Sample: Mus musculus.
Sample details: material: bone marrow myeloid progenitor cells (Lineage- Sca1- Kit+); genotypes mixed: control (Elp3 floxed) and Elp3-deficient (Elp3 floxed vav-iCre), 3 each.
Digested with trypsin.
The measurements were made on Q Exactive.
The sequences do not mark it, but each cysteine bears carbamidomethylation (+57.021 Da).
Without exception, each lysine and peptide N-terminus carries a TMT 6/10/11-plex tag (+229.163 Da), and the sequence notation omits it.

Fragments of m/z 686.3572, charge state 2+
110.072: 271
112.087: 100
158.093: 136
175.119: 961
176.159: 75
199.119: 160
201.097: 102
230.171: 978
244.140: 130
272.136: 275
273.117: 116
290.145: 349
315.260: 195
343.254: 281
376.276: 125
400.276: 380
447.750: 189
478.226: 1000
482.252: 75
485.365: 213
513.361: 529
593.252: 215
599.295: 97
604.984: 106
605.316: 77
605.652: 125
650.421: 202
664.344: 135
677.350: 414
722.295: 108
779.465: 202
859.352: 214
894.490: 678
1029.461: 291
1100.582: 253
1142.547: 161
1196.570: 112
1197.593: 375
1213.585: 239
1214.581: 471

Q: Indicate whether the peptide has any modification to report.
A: Yes. Mods: deamidation on N9.

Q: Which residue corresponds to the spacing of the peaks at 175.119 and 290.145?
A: The residue matching the gap of 115.026 is asparagine (N) with deamidation, residue mass 115.027.

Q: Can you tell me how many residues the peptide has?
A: The peptide is 10 residues long.

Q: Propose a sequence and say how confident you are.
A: LGIHEDSTN[+0.9840]R - 0.99

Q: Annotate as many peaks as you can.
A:
110.072  Imm-H
112.087  Imm-R-NH3
158.093  y1-NH3
175.119  y1
230.171  intact tag
272.136  y2-H2O
273.117  y2-NH3
290.145  y2
315.260  a1
343.254  b1
400.276  b2
447.750  b6++
478.226  y4
482.252  b7-H2O++
485.365  a3
513.361  b3
593.252  y5
599.295  b9++
650.421  b4
677.350  p-H2O++
722.295  y6
779.465  b5
859.352  y7
894.490  b6
1029.461  y9
1197.593  b9

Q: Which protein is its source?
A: Heat shock protein HSP 90-beta (Hsp90ab1, P11499), residues 439 to 448.

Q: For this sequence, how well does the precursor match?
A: The theoretical m/z is 686.3569, which gives an error of +0.4 ppm.

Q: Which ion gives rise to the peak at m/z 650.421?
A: You are looking at b4 at m/z 650.421, which corresponds to the first 4 residues (LGIH), charge 1+.

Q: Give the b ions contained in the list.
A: b1, b2, b3, b4, b5, b6 and b9.